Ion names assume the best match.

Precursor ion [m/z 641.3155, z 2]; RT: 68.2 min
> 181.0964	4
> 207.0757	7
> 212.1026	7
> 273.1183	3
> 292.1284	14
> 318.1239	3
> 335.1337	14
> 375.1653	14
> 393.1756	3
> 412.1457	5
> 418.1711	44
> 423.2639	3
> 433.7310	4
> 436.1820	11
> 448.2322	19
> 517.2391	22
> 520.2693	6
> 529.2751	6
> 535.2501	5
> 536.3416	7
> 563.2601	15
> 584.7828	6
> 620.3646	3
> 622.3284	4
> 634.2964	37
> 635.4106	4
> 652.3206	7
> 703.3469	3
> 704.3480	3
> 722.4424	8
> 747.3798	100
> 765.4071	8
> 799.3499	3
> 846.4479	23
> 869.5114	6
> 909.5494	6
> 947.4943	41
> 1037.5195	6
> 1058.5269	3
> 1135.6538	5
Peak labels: b1 207.08 | y2-17 318.12 | b2 335.13 | b3-18 418.17 | b3 436.18 | y3 448.23 | b4-18 517.24 | y9-18(2+) 529.28 | b4 535.25 | y4 563.26 | y5 634.30 | y6 747.38 | y7 846.45 | y9-17 1058.53
Interpretation: [+43.0058]-YQTVIADIC[+57.0215]R
How sure: secure, 99%
Mods: carbamylation on the N-terminus and carbamidomethylation on C9; Molecular formula: C54H88N16O18S; Theoretical neutral mass: 1280.6183 Da; Mass error: -1.5 ppm; Intensity explained: 63%

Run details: Biological source: Homo sapiens. The sample: strain: BT-474; material: cultured breast cancer cells; extract: full proteome, hydrophilic strong anion exchange fractionation; fraction: 8. Digestion: trypsin. Acquired with HCD fragmentation.